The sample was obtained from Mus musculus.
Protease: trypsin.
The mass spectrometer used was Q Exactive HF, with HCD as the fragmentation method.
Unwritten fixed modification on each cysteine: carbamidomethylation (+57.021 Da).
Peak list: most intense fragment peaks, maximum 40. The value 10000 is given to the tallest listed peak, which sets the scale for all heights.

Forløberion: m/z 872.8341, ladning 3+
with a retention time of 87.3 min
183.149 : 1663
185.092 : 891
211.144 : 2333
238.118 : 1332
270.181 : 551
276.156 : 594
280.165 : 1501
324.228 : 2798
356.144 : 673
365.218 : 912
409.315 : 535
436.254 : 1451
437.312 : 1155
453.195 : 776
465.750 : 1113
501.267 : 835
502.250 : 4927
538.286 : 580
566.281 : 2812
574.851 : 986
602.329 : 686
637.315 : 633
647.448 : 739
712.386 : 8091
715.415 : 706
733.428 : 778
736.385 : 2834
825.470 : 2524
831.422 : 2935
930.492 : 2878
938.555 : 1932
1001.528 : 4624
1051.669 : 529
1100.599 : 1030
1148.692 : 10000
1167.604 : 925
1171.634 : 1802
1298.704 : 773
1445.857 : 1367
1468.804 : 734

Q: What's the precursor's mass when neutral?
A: 2615.480 Da, which is the difference m/z − 1.00728 multiplied by 3.

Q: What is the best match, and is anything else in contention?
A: AVPPEEIPPAVAPSIPLLLPLPEEK
Assignment confidence: 0.99

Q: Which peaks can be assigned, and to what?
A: internal IP-CO at 183.149, internal PS at 185.092, internal IP at 211.144, y2 at 276.156, internal IPL at 324.228, internal PEE at 356.144, b4 at 365.218, internal PPAVA at 436.254, internal IPLL at 437.312, internal PPEE at 453.195, y4 at 502.250, internal PPEEI at 566.281, y10²⁺ at 574.851, internal PLLLPL at 647.448, y6 at 712.386, b7 at 736.385, y7 at 825.470, b9 at 930.492, y8 at 938.555, b10 at 1001.528, b11 at 1100.599, y10 at 1148.692, b12 at 1171.634, y13 at 1445.857, b15 at 1468.804

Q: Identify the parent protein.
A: Titin (Ttn, A2ASS6), residues 9839 to 9863.

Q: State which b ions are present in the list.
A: b4, b7, b9, b10, b11, b12 and b15.

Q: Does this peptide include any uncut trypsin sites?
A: Zero missed sites.